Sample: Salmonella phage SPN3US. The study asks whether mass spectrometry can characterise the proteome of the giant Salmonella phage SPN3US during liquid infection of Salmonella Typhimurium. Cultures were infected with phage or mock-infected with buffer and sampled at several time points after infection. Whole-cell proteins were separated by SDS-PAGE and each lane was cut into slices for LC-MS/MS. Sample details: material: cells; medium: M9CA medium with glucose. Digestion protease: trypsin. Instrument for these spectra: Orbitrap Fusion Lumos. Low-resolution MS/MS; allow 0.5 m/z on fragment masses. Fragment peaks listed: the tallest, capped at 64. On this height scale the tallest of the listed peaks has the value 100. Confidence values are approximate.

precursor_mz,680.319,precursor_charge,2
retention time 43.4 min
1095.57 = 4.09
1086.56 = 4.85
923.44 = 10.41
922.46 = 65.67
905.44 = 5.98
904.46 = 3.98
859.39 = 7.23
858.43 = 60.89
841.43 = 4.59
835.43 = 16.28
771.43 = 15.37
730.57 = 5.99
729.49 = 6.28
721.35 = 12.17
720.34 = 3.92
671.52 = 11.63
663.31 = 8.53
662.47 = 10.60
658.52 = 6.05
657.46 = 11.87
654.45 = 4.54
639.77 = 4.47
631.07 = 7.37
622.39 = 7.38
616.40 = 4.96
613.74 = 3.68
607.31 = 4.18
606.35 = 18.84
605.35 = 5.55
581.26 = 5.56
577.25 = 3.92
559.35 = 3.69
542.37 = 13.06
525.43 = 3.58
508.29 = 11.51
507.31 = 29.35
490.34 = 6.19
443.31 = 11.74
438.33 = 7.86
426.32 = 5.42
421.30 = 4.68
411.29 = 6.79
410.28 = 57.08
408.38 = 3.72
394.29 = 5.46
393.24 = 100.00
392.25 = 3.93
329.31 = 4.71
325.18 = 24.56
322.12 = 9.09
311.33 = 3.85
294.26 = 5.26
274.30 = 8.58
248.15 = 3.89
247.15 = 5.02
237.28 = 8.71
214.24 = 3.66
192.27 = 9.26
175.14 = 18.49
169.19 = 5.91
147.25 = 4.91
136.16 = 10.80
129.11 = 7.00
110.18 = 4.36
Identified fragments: 175.14 is y1; 322.12 is y2; 393.24 is y3; 606.35 is y5; 721.35 is y6; 835.43 is y7; 922.46 is y8; 325.18 is b3; 438.33 is b4; 525.43 is b5; 490.34 is y4-NH3; 904.46 is y8-H2O; 905.44 is y8-NH3; 421.30 is b4-NH3; 169.19 is a2; 410.28 is a4; 507.31 is y4 or b5-H2O; 671.52 is precursor-H2O²⁺; 394.29 is y3 13C; 607.31 is y5 13C; 923.44 is y8 13C
Peptide call: VD(-h2o)QLSNDVNAM(ox)R
Posterior probability: 85%
Could also be: other, 15%
Formula: C54H90N18O21S
Calculated mass: 1358.6249 Da
Matched intensity: 56%
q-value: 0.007
Neutral mass: 1358.623 Da
Residues whose order the peaks leave open: V1-Q3, V8-N9